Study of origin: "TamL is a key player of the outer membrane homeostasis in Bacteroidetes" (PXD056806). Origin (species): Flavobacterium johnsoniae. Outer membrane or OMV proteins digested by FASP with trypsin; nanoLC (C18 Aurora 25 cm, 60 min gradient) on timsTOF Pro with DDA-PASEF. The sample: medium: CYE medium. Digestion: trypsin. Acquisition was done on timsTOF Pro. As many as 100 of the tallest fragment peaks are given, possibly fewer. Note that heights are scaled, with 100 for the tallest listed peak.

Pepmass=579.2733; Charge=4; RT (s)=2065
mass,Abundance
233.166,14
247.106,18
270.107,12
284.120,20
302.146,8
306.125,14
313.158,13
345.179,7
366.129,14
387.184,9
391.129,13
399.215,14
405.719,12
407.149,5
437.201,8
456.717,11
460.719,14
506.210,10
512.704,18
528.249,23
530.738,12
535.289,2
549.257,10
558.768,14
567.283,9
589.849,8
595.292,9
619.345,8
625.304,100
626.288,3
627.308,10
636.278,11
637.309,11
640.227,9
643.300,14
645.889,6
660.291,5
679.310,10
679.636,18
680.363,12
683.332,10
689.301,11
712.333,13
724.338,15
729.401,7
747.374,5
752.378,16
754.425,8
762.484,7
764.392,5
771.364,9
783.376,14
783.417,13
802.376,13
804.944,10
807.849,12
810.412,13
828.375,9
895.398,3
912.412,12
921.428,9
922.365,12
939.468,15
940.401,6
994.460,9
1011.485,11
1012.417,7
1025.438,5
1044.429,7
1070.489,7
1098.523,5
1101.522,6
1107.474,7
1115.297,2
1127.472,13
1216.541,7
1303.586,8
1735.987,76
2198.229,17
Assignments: a2 = 233.166, y5++ = 313.158, internal-YDS = 366.129, y3 = 399.215, y8++ = 456.717, y4 = 528.249, y5 = 625.304, b10-H2O++ = 643.300, y6 = 712.333, y7 = 783.376, b6 = 810.412, y8-NH3 = 895.398, y8 = 912.412, b7-NH3 = 921.428, y9-NH3 = 994.460, y9 = 1011.485, b18++ = 1070.489, y10 = 1098.523, b8 = 1101.522, b9 = 1216.541, b10 = 1303.586
Proposed sequence: FIEKEYQYDSVEASPESHR (very strong)
Chemical formula: C102H148N26O36 | Explained intensity: 33% | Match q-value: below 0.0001 | Source protein: Molybdate transport system ATP-binding protein (SAMN05444388_10432, A0A1M5M387) | Order not fixed by the main ion series: F1-Y6, Q7-Y8, S17-H18